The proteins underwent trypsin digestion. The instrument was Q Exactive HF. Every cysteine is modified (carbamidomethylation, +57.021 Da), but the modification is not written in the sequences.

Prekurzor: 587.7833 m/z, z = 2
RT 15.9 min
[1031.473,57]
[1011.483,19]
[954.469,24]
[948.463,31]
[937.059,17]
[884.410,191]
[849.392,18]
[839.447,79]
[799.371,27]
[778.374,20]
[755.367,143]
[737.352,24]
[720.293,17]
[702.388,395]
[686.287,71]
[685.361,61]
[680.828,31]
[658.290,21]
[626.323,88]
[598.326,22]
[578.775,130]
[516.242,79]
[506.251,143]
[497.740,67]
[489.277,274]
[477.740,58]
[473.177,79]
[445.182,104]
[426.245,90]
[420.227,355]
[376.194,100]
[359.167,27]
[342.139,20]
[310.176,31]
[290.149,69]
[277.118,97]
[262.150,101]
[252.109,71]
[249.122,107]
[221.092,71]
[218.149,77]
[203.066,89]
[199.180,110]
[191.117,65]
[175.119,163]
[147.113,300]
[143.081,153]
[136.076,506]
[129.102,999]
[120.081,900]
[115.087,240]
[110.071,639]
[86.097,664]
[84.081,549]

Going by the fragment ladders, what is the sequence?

The 2+ precursor ion, m/z 587.7833, has neutral mass 1173.552 Da.

y ions: C-terminus first, starting mass water plus a proton (19.018):
y1 175.119: +156.101 = R
y2 262.150: +87.031 = S
y3 376.194: +114.044 = N
y4 489.277: +113.083 = L/I
y6 702.388: +213.111 = maybe G + R, or N + V; order not shown
y7 839.447: +137.059 = H
y8 954.469: +115.022 = D
Last y ion to MH+: 220.09 = maybe G + Y; order not shown

The b series is read from the N-terminus and starts from a proton (1.007):
b2 221.092: +220.085 = maybe G + Y; order not shown
b4 473.177: +252.085 = maybe D + H; order not shown
b6 686.287: +213.110 = maybe G + R, or N + V; order not shown
b7 799.371: +113.084 = L/I
Remainder from the last b ion to MH+ minus water: 357.18 = a stretch that the mass alone does not identify

Reading, N- to C-terminus: <220.085>DH<213.110>LNSR (unresolved stretches are given as masses). Leu and Ile weigh the same, so both are written L.

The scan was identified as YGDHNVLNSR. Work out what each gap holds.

YG weighs 220.085, for the gap of 220.085.
NV weighs 213.111, for the gap of 213.110.
The peptide's calculated mass is 1173.553 Da.

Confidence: very high
Fragment ions:
m/z 175.12: y1
m/z 262.15: y2
m/z 376.19: y3
m/z 489.28: y4
m/z 702.39: y6
m/z 839.45: y7
m/z 420.23: y7 2+
m/z 954.47: y8
m/z 477.74: y8 2+
m/z 506.25: y9 2+
m/z 221.09: b2
m/z 473.18: b4
m/z 686.29: b6
m/z 799.37: b7
m/z 359.17: y3-NH3
m/z 685.36: y6-NH3
m/z 497.74: y9-NH3 2+
m/z 445.18: a4
m/z 658.29: a6
m/z 578.78: p-H2O 2+
m/z 252.11: int(HN)
m/z 86.10: imm(L/I)
m/z 110.07: imm(H)
m/z 136.08: imm(Y)